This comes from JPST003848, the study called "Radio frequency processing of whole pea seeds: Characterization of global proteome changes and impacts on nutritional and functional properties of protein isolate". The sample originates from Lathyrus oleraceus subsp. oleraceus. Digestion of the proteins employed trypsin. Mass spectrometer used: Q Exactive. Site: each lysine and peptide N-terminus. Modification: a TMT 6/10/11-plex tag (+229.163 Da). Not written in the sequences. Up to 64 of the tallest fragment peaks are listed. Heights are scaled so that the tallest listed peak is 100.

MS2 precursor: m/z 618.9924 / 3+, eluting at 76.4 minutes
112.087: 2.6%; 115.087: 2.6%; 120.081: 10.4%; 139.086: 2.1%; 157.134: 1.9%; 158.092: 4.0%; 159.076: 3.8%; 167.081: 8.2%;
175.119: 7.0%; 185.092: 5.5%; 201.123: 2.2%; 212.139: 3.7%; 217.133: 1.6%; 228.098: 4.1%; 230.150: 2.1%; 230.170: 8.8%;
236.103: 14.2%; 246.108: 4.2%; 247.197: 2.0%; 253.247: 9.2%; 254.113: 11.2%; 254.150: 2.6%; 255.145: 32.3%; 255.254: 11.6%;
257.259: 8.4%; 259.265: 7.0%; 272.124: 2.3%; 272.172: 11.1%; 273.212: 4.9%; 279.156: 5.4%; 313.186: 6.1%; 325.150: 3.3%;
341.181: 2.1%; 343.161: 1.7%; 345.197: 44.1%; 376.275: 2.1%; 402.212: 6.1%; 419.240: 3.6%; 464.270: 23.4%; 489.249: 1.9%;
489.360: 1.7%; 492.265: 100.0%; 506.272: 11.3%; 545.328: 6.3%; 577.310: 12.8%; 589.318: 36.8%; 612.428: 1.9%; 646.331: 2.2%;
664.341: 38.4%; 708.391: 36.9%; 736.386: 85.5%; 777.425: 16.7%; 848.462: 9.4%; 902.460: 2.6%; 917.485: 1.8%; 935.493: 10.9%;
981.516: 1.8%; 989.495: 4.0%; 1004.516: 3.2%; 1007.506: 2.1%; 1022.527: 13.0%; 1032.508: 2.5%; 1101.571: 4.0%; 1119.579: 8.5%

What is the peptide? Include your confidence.
DFPFPSSALSASFPR, 99%

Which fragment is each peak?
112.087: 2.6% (Imm-R-NH3); 115.087: 2.6% (unknown); 120.081: 10.4% (Imm-F); 139.086: 2.1% (unknown); 157.134: 1.9% (unknown); 158.092: 4.0% (y1-NH3); 159.076: 3.8% (internal-SA); 167.081: 8.2% (internal-PS-H2O);
175.119: 7.0% (y1); 185.092: 5.5% (internal-PS); 201.123: 2.2% (internal-LS); 212.139: 3.7% (unknown); 217.133: 1.6% (unknown); 228.098: 4.1% (internal-SSA-H2O); 230.150: 2.1% (unknown); 230.170: 8.8% (whole tag);
236.103: 14.2% (unknown); 246.108: 4.2% (internal-SSA); 247.197: 2.0% (unknown); 253.247: 9.2% (unknown); 254.113: 11.2% (internal-PSS-H2O); 254.150: 2.6% (unknown); 255.145: 32.3% (y2-NH3); 255.254: 11.6% (unknown);
257.259: 8.4% (unknown); 259.265: 7.0% (unknown); 272.124: 2.3% (internal-PSS); 272.172: 11.1% (y2); 273.212: 4.9% (unknown); 279.156: 5.4% (unknown); 313.186: 6.1% (unknown); 325.150: 3.3% (unknown);
341.181: 2.1% (unknown); 343.161: 1.7% (internal-PSSA); 345.197: 44.1% (b1); 376.275: 2.1% (unknown); 402.212: 6.1% (y3-NH3); 419.240: 3.6% (y3); 464.270: 23.4% (a2); 489.249: 1.9% (y4-NH3);
489.360: 1.7% (unknown); 492.265: 100.0% (b2); 506.272: 11.3% (y4); 545.328: 6.3% (unknown); 577.310: 12.8% (y5); 589.318: 36.8% (b3); 612.428: 1.9% (unknown); 646.331: 2.2% (y6-H2O);
664.341: 38.4% (y6); 708.391: 36.9% (a4); 736.386: 85.5% (b4); 777.425: 16.7% (y7); 848.462: 9.4% (y8); 902.460: 2.6% (b6-H2O); 917.485: 1.8% (y9-H2O); 935.493: 10.9% (y9);
981.516: 1.8% (unknown); 989.495: 4.0% (b7-H2O); 1004.516: 3.2% (y10-H2O); 1007.506: 2.1% (b7); 1022.527: 13.0% (y10); 1032.508: 2.5% (unknown); 1101.571: 4.0% (y11-H2O); 1119.579: 8.5% (y11)